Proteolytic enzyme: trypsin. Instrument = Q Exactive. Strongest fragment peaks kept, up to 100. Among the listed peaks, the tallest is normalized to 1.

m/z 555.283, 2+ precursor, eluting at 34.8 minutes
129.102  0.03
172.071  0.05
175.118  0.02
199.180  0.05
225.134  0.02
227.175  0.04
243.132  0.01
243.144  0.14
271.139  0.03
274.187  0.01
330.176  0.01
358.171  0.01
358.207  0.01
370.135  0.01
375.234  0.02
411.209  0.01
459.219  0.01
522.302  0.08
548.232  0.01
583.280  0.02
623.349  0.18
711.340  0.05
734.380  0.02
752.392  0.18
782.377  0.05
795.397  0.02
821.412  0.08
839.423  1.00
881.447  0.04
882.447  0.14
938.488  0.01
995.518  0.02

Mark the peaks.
[(175.118, "y1 +R"), (274.187, "y2 +V"), (375.234, "y3 +T"), (522.302, "y4 +F"), (623.349, "y5 +T"), (752.392, "y6 +E"), (839.423, "y7 +S"), (938.488, "y8 +V"), (995.518, "y9 +G"), (172.071, "b3 +GGG"), (271.139, "b4 +V"), (358.171, "b5 +S"), (358.207, "y3-NH3"), (734.380, "y6-H2O"), (821.412, "y7-H2O"), (411.209, "y7-H2O++"), (243.144, "a4"), (330.176, "a5")]

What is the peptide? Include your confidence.
GGGVSETFTVR
Confidence in the match: 99%
Alternative assignments: nothing close

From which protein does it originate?
Large ribosomal subunit protein bL19 (rplS, P66082), residues 54 to 64.

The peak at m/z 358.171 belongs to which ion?
The peak at m/z 358.171 belongs to b5, i.e. the first 5 residues (GGGVS), charge 1+.

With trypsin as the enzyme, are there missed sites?
None were missed.

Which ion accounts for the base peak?
The identity of the m/z 839.423 peak is y7: the last 7 residues (SETFTVR), charge 1+.